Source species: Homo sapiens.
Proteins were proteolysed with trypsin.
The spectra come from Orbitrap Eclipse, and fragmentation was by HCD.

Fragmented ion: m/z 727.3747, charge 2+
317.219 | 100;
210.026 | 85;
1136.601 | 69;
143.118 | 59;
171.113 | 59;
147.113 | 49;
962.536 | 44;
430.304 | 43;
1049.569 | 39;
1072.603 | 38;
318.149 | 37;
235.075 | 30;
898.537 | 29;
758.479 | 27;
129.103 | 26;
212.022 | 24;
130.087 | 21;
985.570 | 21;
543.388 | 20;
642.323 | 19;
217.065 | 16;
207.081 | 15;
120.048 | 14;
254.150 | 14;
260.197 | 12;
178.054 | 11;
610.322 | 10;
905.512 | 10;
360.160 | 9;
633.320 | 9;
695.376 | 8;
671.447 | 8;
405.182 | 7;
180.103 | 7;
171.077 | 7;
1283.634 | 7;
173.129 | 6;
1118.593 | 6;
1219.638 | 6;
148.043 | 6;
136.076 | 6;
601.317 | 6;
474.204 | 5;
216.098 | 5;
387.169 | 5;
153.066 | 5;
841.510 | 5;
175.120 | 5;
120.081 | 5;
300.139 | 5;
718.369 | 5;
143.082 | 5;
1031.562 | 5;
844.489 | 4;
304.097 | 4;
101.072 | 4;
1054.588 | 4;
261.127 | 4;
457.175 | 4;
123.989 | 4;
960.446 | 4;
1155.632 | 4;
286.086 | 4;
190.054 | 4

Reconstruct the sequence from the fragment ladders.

Precursor at m/z 727.3747 and 2+, hence neutral mass 1452.735 Da.

The y series is read from the C-terminus and starts from water plus a proton (19.018):
y1 147.113: +128.095 = K
y2 260.197: +113.084 = L/I
y3 317.219: +57.022 = G
y4 430.304: +113.085 = L/I
y5 543.388: +113.084 = L/I
y6 671.447: +128.059 = Q
y7 758.479: +87.032 = S
y8 905.512: +147.033 = M(+15.99)
y9 962.536: +57.024 = G
y10 1049.569: +87.033 = S
y11 1136.601: +87.032 = S
y12 1283.634: +147.033 = M(+15.99)
The last y ion falls 170.11 short of MH+, which corresponds to maybe A + V, or G + L/I; order not shown

The b ladder begins at 1.007 (a proton) and is read from the N-terminus:
b2 171.113: +170.106 = maybe A + V, or G + L/I; order not shown
b3 318.149: +147.036 = M(+15.99)
b4 405.182: +87.033 = S

What the steps support is [170.106]M[+15.9949]SSGM[+15.9949]SQLLGLK; they leave the rest open. L = Leu or Ile.

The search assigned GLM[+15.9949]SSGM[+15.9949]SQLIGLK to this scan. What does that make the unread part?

The gap of 170.106 is GL, calculated 170.106.
The whole peptide comes to 1452.732 Da, against 1452.735 measured.

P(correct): 0.99
Interpreted peaks:
147.113	y1+
260.197	y2+
317.219	y3+
430.304	y4+
543.388	y5+
671.447	y6+
758.479	y7+
905.512	y8+
962.536	y9+
1049.569	y10+
1136.601	y11+
1283.634	y12+
642.323	y12++
171.113	b2+
318.149	b3+
405.182	b4+
129.103	y1-H2O+
130.087	y1-NH3+
898.537	y9-CH4SO+
985.570	y10-CH4SO+
1031.562	y10-H2O+
1072.603	y11-CH4SO+
1118.593	y11-H2O+
1219.638	y12-CH4SO+
610.322	y12-CH4SO++
633.320	y12-H2O++
254.150	b3-CH4SO+
300.139	b3-H2O+
387.169	b4-H2O+
474.204	b5-H2O+
960.446	b10-CH4SO+
143.118	a2+
695.376	parent-CH4SO++
718.369	parent-H2O++
207.081	int M[+15.9949]S-CO
216.098	int SQ
217.065	int M[+15.9949]S-H2O
235.075	int M[+15.9949]S
261.127	int LM[+15.9949]
101.072	Q immonium